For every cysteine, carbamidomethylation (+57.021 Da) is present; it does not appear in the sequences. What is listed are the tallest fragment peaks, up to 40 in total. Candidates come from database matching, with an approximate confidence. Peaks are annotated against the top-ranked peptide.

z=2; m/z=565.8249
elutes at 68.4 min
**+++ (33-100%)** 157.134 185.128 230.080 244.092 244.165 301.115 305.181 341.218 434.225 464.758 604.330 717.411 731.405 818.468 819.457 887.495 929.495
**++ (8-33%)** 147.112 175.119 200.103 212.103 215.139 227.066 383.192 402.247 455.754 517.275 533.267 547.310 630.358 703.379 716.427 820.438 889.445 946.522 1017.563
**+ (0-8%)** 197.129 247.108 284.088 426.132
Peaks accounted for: y1 147.112 | a2 157.134 | b2 185.128 | internal TL-18 197.129 | internal AQ 200.103 | internal TL 215.139 | y3 305.181 | y4 434.225 | y9-18^2 464.758 | y5 547.310 | y6 604.330 | y7 717.411 | y8 818.468 | y9-17 929.495 | y9 946.522 | y10 1017.563
Matches:
- LAQTLGIEGTK, probability 0.99
Modified residues: none
Theoretical neutral mass: 1129.6343 Da
Mass error: +0.8 ppm
Matched intensity: 45%
Cleavages seen: 9 of 10
Observed mass: 1129.635 Da

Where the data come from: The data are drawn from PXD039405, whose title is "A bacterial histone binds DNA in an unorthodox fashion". Sample conditions: organism: Bdellovibrio bacteriovorus; material: cells; extract: whole cell extract; method: Q Exactive, HCD, 120 min gradient. Digestion enzyme: trypsin. The data were collected using HCD fragmentation.